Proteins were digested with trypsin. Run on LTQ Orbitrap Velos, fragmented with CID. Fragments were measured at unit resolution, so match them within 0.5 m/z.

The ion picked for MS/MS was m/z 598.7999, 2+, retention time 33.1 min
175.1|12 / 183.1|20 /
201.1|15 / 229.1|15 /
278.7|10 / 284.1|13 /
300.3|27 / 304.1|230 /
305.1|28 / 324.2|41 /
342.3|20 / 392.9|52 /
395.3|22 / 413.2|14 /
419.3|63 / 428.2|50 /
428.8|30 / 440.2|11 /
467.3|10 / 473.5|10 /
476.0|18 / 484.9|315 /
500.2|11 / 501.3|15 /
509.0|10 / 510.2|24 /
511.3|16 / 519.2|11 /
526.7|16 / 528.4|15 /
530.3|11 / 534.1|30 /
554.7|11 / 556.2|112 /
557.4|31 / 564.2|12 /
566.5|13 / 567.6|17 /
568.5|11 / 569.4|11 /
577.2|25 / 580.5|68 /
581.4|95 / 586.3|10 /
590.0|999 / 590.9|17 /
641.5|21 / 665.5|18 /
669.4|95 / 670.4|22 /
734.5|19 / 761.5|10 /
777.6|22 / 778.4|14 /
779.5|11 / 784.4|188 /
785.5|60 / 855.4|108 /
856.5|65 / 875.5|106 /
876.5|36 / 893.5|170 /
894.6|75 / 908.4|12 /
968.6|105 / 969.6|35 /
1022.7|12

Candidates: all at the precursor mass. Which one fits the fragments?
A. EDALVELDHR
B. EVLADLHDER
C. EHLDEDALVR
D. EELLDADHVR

Answer: B
b and y ions that find a matching peak: 7 for A, 21 for B, 4 for C and 7 for D.

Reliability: 99%
Labelled peaks: 304.1 y2, 324.2 b3-H2O, 342.3 b3, 392.9 y6²⁺, 395.3 b4-H2O, 419.3 y3, 428.2 y7²⁺, 484.9 y8²⁺, 556.2 y4, 557.4 y4 iso1, 590.0 parent-H2O²⁺, 641.5 b6, 669.4 y5, 670.4 y5 iso1, 784.4 y6, 785.5 y6 iso1, 855.4 y7, 856.5 y7 iso1, 875.5 b8-H2O, 876.5 b8-H2O iso1, 893.5 b8, 894.6 b8 iso1, 968.6 y8, 969.6 y8 iso1